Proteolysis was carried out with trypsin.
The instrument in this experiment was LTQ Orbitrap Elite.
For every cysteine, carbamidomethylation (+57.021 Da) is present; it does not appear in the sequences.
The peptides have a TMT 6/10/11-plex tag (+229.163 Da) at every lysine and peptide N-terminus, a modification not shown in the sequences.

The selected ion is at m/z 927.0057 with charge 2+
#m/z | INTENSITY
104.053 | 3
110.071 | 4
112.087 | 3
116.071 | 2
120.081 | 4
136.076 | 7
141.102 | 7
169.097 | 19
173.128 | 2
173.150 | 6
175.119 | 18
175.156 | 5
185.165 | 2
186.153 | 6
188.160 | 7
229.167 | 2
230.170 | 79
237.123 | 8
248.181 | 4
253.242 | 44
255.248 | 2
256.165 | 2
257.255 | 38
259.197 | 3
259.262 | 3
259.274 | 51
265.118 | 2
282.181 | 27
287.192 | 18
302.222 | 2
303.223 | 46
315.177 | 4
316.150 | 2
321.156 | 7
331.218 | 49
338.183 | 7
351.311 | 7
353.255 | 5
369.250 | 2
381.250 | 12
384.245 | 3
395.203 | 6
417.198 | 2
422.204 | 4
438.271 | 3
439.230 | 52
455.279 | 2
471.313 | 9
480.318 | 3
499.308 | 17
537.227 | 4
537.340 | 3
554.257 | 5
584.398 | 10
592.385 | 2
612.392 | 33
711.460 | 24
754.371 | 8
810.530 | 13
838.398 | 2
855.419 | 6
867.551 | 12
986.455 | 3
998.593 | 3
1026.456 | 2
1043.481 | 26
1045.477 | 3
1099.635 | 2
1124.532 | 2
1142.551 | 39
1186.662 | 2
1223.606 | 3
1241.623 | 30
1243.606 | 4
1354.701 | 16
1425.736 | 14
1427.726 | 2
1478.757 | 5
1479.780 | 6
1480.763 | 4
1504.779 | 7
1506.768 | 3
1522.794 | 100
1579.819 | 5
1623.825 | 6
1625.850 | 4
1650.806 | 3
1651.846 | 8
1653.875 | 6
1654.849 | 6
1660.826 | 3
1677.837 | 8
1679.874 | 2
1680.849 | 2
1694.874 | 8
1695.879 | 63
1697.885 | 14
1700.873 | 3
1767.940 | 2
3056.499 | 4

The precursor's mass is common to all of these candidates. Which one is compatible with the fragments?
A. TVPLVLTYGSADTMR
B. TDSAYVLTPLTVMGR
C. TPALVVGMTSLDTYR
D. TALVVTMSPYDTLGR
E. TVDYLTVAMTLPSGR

Candidate C: TPALVVGMTSLDTYR. b and y ions matched: 3 for A, 3 for B, 22 for C, 3 for D and 3 for E.

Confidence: high, 99%
Annotation:
  175.119 y(1)
  338.183 y(2)
  439.230 y(3)
  554.257 y(4)
  754.371 y(6)
  855.419 y(7)
  986.455 y(8)
  1043.481 y(9)
  1142.551 y(10)
  1241.623 y(11)
  1354.701 y(12)
  1425.736 y(13)
  1522.794 y(14)
  331.218 b(1)
  499.308 b(3)
  612.392 b(4)
  711.460 b(5)
  810.530 b(6)
  867.551 b(7)
  998.593 b(8)
  1099.635 b(9)
  1186.662 b(10)
  321.156 y(2)-NH3
  422.204 y(3)-NH3
  537.227 y(4)-NH3
  838.398 y(7)-NH3
  1026.456 y(9)-NH3
  1124.532 y(10)-H2O
  1223.606 y(11)-H2O
  1504.779 y(14)-H2O
  303.223 a(1)
  471.313 a(3)
  584.398 a(4)
  141.102 internal-PA-CO
  169.097 internal-PA
  237.123 internal-TY-CO
  256.165 internal-VVG
  265.118 internal-TY
  282.181 internal-PAL
  316.150 internal-SLD
  369.250 internal-LVVG
  381.250 internal-PALV
  417.198 internal-TSLD
  480.318 internal-PALVV
  537.340 internal-PALVVG
  104.053 M immonium
  112.087 R-NH3 immonium
  136.076 Y immonium
  230.170 tag ion